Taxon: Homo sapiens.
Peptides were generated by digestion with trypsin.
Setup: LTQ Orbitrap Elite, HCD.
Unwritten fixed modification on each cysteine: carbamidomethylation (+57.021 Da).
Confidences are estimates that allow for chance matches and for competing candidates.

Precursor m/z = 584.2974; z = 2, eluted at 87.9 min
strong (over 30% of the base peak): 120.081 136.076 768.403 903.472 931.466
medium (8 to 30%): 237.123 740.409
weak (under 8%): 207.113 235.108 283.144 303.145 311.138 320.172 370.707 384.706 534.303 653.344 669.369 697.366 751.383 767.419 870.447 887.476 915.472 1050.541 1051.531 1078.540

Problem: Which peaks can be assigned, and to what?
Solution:
mz,ion
120.081,immonium F
931.466,b_7
136.076,immonium Y
903.472,a_7
768.403,b_6
237.123,y_2
740.409,a_6
697.366,b_5
283.144,internal-YF-28
1050.541,a_8
669.369,a_5
303.145,b_2-17
207.113,internal-YA-28
534.303,b_4
311.138,internal-YF
751.383,b_6-17
235.108,internal-YA
320.172,b_2
1078.540,b_8
384.706,b_6^2

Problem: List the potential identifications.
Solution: YRLTYAYFA (secure, 99%)

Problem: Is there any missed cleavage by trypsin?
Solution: The chain stayed uncut after R2, which makes 1.

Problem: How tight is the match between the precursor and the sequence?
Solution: The mass error is +3.6 ppm, as the calculated m/z is 584.2953.

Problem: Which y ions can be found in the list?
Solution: y2.